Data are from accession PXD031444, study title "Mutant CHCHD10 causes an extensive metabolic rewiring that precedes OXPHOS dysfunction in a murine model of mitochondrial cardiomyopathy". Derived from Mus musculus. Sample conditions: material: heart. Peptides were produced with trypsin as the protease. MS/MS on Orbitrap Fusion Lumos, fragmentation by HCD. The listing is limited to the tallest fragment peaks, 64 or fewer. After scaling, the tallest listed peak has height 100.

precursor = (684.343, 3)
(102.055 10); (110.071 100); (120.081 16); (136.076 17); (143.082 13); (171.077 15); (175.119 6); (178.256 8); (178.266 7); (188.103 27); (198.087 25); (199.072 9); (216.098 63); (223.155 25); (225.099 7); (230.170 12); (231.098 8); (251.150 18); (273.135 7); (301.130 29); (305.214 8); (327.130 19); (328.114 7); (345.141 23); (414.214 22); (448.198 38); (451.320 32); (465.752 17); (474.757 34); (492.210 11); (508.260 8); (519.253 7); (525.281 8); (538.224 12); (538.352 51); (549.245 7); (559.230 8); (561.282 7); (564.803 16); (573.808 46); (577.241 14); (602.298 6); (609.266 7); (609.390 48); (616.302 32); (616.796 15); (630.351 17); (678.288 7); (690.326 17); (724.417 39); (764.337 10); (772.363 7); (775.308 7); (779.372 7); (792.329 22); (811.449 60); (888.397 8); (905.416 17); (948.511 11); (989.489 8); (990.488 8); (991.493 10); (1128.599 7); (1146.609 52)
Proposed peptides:
1. NTEFYHIPTHSDASK(tmtpro) (confident, 99%)
Molecular formula: C85[13C]7H136N22[15N]2O29
Bond coverage: 12 of 14
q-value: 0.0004
Protein match: PDZ and LIM domain protein 5 (Pdlim5, Q8CI51)
Neutral mass: 2050.007 Da
Residues the ladder does not order: N1-T2, Y5-H6
Peak identities:
- 451.320: y1
- 538.352: y2
- 609.390: y3
- 724.417: y4
- 811.449: y5
- 948.511: y6
- 474.757: y6^2
- 525.281: y7^2
- 1146.609: y8
- 573.808: y8^2
- 630.351: y9^2
- 216.098: b2
- 345.141: b3
- 492.210: b4
- 792.329: b6
- 905.416: b7
- 465.752: y6-18^2
- 1128.599: y8-18
- 564.803: y8-18^2
- 198.087: b2-18
- 199.072: b2-17
- 327.130: b3-18
- 328.114: b3-17
- 775.308: b6-17
- 888.397: b7-17
- 188.103: a2
- 764.337: a6
- 223.155: int. HI-28
- 225.099: int. HS
- 231.098: int. TE
- 251.150: int. HI
- 273.135: int. YH-28
- 301.130: int. YH
- 414.214: int. YHI
- 448.198: int. FYH
- 538.224: int. PTHSD
- 561.282: int. FYHI
- 577.241: int. EFYH
- 609.266: int. PTHSDA
- 102.055: immonium E
- 110.071: immonium H
- 120.081: immonium F
- 136.076: immonium Y
- 305.214: cleaved tag